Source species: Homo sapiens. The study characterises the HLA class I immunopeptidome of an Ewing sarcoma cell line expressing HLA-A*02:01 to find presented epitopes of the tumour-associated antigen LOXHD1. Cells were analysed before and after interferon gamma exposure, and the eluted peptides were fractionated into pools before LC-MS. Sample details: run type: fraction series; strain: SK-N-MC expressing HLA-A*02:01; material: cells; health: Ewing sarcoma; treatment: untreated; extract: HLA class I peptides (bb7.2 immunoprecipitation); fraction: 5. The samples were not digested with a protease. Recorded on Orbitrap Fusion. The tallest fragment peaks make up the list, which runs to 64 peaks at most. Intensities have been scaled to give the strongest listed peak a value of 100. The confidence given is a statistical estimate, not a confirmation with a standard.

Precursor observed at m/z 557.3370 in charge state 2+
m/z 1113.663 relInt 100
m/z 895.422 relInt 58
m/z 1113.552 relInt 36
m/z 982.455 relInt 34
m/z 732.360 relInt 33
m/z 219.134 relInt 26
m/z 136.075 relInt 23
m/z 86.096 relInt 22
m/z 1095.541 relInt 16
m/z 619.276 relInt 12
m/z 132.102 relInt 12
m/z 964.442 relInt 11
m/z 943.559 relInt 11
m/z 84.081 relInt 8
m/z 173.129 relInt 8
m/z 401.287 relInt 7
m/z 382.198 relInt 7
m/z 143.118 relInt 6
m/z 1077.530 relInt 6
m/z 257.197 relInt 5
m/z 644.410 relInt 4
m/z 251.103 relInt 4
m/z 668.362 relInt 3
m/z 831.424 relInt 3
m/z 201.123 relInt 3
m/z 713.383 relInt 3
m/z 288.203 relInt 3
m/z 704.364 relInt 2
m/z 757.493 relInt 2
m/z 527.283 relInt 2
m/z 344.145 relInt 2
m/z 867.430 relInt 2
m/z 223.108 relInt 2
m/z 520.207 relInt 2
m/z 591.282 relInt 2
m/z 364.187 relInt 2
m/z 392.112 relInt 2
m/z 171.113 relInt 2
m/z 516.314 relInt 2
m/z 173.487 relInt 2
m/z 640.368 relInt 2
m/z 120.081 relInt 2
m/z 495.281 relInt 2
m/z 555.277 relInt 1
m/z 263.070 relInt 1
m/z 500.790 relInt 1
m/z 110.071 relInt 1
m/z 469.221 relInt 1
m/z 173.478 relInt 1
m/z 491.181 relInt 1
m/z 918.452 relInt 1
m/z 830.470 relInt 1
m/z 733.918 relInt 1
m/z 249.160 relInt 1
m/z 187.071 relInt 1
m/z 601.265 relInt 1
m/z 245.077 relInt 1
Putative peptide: GIGEIKDIRL
Certainty: 0.90
Mods: none | Molecular formula: C49H88N14O15 | Monoisotopic mass: 1112.6554 Da | Error: +3.7 ppm | Explained intensity: 35% | Backbone bonds with an ion: 7 of 9 | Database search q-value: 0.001 | Protein's organism: Homo sapiens | Observed mass: 1112.659 Da | Order taken from the database: G1-I2, G3-E4
Explained peaks:
m/z 1113.663 relInt 100 id precursor
m/z 895.422 relInt 58 id unknown
m/z 1113.552 relInt 36 id unknown
m/z 982.455 relInt 34 id unknown
m/z 732.360 relInt 33 id unknown
m/z 219.134 relInt 26 id unknown
m/z 136.075 relInt 23 id unknown
m/z 86.096 relInt 22 id L/I immonium
m/z 1095.541 relInt 16 id unknown
m/z 619.276 relInt 12 id unknown
m/z 132.102 relInt 12 id y1
m/z 964.442 relInt 11 id unknown
m/z 943.559 relInt 11 id y8
m/z 84.081 relInt 8 id K-NH3 immonium
m/z 173.129 relInt 8 id unknown
m/z 401.287 relInt 7 id y3
m/z 382.198 relInt 7 id unknown
m/z 143.118 relInt 6 id a2
m/z 1077.530 relInt 6 id unknown
m/z 257.197 relInt 5 id unknown
m/z 644.410 relInt 4 id y5
m/z 251.103 relInt 4 id unknown
m/z 668.362 relInt 3 id unknown
m/z 831.424 relInt 3 id unknown
m/z 201.123 relInt 3 id unknown
m/z 713.383 relInt 3 id b7
m/z 288.203 relInt 3 id y2
m/z 704.364 relInt 2 id unknown
m/z 757.493 relInt 2 id y6
m/z 527.283 relInt 2 id unknown
m/z 344.145 relInt 2 id unknown
m/z 867.430 relInt 2 id unknown
m/z 223.108 relInt 2 id unknown
m/z 520.207 relInt 2 id unknown
m/z 591.282 relInt 2 id unknown
m/z 364.187 relInt 2 id unknown
m/z 392.112 relInt 2 id unknown
m/z 171.113 relInt 2 id b2
m/z 516.314 relInt 2 id y4
m/z 173.487 relInt 2 id unknown
m/z 640.368 relInt 2 id unknown
m/z 120.081 relInt 2 id unknown
m/z 495.281 relInt 2 id unknown
m/z 555.277 relInt 1 id unknown
m/z 263.070 relInt 1 id unknown
m/z 500.790 relInt 1 id unknown
m/z 110.071 relInt 1 id unknown
m/z 469.221 relInt 1 id unknown
m/z 173.478 relInt 1 id unknown
m/z 491.181 relInt 1 id unknown
m/z 918.452 relInt 1 id unknown
m/z 830.470 relInt 1 id unknown
m/z 733.918 relInt 1 id unknown
m/z 249.160 relInt 1 id unknown
m/z 187.071 relInt 1 id unknown
m/z 601.265 relInt 1 id unknown
m/z 245.077 relInt 1 id unknown
Likely co-fragmented peptide: KM(+15.99)DEVLYSI [z=2] - y2 (219.134) | y3 (382.198) | y4 (495.281) | b4 (520.207) | b5 (619.276) | b6 (732.360) | b7 (895.422) | b8 (982.455)